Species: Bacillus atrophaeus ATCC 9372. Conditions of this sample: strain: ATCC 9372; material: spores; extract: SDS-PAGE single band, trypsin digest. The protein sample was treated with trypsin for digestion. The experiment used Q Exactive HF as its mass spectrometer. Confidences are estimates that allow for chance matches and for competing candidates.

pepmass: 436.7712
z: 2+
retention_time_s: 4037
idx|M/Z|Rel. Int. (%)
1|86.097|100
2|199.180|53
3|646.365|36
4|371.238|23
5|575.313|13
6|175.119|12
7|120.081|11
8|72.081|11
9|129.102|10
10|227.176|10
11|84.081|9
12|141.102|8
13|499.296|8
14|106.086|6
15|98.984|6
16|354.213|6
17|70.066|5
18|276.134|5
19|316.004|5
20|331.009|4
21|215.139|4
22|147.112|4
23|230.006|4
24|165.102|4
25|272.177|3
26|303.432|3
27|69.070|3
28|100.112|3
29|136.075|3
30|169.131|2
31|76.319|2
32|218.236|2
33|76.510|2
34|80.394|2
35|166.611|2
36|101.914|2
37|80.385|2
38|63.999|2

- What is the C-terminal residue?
  Arginine (R)

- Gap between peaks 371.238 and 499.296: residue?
  Gap: 128.058 | Match: glutamine (Q) | Residue mass: 128.059

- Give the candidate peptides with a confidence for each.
  IIFQPVR
Assignment confidence: 0.95
Alternatives: none

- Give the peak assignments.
  imm P	70.066
imm V	72.081
imm L/I	86.097
imm F	120.081
y1	175.119
a2	199.180
b2	227.176
FQ internal	276.134
y3-NH3	354.213
y3	371.238
y4	499.296
y5	646.365

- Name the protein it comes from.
  Uncharacterized protein (BATR1942_07765, A0ABM5LXS4), residues 21 to 27.